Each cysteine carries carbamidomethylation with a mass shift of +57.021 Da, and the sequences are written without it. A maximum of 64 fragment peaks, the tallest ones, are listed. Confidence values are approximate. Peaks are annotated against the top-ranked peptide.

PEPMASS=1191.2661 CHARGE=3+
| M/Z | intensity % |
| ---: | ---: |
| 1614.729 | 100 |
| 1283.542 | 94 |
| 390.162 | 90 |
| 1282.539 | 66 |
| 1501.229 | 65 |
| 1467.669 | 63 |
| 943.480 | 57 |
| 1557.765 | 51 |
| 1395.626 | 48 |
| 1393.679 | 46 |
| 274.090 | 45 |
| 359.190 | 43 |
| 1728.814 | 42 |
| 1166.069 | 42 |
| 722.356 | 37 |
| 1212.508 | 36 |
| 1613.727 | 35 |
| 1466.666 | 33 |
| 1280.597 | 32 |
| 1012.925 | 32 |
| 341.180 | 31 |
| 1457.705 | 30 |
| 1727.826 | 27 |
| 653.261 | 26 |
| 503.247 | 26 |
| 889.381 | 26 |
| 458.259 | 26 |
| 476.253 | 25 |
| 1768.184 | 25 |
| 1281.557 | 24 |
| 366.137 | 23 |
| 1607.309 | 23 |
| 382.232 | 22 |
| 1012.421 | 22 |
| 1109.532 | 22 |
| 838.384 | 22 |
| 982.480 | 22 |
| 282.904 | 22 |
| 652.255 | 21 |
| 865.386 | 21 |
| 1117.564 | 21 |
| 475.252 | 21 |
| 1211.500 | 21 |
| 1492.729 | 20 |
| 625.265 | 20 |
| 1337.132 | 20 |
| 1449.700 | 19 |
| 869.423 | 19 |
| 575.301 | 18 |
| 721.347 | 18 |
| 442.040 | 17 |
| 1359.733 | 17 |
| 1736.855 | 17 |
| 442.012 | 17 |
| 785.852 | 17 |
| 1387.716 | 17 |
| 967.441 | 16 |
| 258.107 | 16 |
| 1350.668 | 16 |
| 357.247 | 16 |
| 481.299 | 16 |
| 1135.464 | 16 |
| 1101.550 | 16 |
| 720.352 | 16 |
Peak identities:
1501.229: y26^2+
943.480: y16^2+
1557.765: y27^2+
1393.679: y24^2+
359.190: b4
1280.597: y22^2+
341.180: b4-H2O
1457.705: y25^2+
458.259: b5
1607.309: y28^2+
1337.132: y23^2+
1736.855: y31^2+
1387.716: y11
Likeliest peptide: VSTAVISQLLDDLSEDGVLNDLERESILEENR
Posterior probability: 90%
Modifications: none
Formula: C150H251N41O59
Monoisotopic mass: 3570.7901 Da
Precursor error: -3.8 ppm
Share of listed intensity explained: 23%
Cleavages seen: 10 of 31
Source protein: CARD domain-containing protein (A0A671UWN0)
Neutral mass: 3570.776 Da

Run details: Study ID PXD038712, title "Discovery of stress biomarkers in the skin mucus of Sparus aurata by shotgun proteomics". Species: Sparus aurata. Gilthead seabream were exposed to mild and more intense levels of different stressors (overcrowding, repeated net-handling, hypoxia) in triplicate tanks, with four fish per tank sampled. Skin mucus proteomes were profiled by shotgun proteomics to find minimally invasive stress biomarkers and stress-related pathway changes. Sample details: material: skin mucus; treatment: hypoxia. The peptides result from digestion with trypsin. The peptides were measured on Q Exactive.